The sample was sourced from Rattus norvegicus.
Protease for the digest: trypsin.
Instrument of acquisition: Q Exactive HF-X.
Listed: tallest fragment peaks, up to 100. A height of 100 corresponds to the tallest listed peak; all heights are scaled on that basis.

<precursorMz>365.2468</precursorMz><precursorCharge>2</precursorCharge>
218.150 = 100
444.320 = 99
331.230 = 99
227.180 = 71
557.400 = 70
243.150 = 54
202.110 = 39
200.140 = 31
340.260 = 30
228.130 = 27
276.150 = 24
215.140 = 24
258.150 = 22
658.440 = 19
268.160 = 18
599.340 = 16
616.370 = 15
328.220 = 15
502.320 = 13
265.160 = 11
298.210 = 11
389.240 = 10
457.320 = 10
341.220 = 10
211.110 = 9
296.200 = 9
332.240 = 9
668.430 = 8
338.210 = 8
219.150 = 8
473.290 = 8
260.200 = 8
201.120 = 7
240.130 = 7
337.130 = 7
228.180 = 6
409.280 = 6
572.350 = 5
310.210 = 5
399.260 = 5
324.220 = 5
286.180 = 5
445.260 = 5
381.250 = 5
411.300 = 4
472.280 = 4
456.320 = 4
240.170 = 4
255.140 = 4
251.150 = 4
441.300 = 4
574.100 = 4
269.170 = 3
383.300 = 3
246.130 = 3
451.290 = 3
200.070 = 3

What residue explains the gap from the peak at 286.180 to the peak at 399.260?
gap=113.080; residue=leucine or isoleucine (L/I); residue mass=113.084

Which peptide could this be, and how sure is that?
ATIILAK
Certainty: 98%

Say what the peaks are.
200.140 -> y2-H2O | 201.120 -> y2-NH3 | 215.140 -> TI internal | 218.150 -> y2 | 286.180 -> b3 | 298.210 -> ILA internal | 310.210 -> TII-H2O internal | 328.220 -> TII internal | 331.230 -> y3 | 340.260 -> IIL internal | 381.250 -> b4-H2O | 399.260 -> b4 | 444.320 -> y4 | 557.400 -> y5 | 658.440 -> y6

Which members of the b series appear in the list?
b3 and b4.

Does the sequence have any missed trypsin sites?
None present.

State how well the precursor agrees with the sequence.
The calculated value is m/z 365.2471, and the resulting error is -0.8 ppm.